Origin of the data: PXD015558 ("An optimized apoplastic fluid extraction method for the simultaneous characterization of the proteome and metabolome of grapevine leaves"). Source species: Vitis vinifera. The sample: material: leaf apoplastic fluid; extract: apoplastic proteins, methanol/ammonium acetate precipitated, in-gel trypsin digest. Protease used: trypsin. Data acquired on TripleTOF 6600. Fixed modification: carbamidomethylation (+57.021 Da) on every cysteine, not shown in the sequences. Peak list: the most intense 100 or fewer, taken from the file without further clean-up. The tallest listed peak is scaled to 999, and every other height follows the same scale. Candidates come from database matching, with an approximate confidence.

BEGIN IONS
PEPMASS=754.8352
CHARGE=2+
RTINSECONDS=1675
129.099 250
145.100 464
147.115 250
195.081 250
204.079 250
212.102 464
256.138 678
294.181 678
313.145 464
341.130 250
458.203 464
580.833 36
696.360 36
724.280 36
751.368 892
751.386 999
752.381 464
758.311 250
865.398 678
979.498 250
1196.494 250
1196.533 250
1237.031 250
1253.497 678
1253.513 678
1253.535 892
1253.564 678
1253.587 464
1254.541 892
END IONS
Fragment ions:
147.115 → y1
294.181 → y2
751.386 → y6
865.398 → y7
979.498 → y8
1196.533 → y10
1253.535 → y11
256.138 → b2
313.145 → b3
758.311 → b7
212.102 → internal-NP
752.381 → y6 isotope
1254.541 → y11 isotope
Shortlist:
  [Delta:H(2)C(2)]-TQGGCNNPCTVFK (confidence 85%)
  other (confidence 15%)
Modified residues: an acetaldehyde adduct on the N-terminus; Monoisotopic mass: 1507.6548 Da; Explained intensity: 55%; Cleavages seen: 7 of 12; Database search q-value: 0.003; Neutral mass: 1507.656 Da; Order not shown by the fragments: T1-Q2, G4-C5, P8-V11